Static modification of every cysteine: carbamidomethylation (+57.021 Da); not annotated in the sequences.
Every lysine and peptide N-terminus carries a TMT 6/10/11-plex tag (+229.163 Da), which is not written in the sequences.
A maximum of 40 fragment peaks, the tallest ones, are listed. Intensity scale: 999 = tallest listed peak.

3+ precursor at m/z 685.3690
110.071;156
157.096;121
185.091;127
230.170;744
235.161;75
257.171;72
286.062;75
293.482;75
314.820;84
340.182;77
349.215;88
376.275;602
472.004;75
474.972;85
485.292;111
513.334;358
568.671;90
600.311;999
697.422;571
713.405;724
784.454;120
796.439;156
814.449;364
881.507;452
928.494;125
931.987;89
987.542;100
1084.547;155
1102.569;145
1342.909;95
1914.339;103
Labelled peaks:
376.275,y1
513.334,y2
257.171,y2^2
697.422,y4
349.215,y4^2
784.454,y5
881.507,y6
485.292,b3
600.311,b4
713.405,b5
814.449,b6
928.494,b7
1102.569,b9
796.439,b6-H2O
1084.547,b9-H2O
157.096,int PS-CO
185.091,int PS
110.071,Imm-H
230.170,whole tag
Likeliest peptide: PSADLTNSSAPSPSHK, 99%
Modified residues: only the fixed ones
Chemical formula: C82[13C]8H146N22[15N]2O30
Calculated monoisotopic mass: 2053.0846 Da
Error: +0.3 ppm
Intensity explained: 86%
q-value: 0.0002
Precursor neutral mass: 2053.085 Da
Residues whose order the peaks leave open: P1-A3, P13-S14

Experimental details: organism=Homo sapiens. Experimental condition: material: lysate mix of HEK293, K-562, HepG2 cells and placenta; method: kinobeads pull-down, TMT labelled. The protease used was trypsin.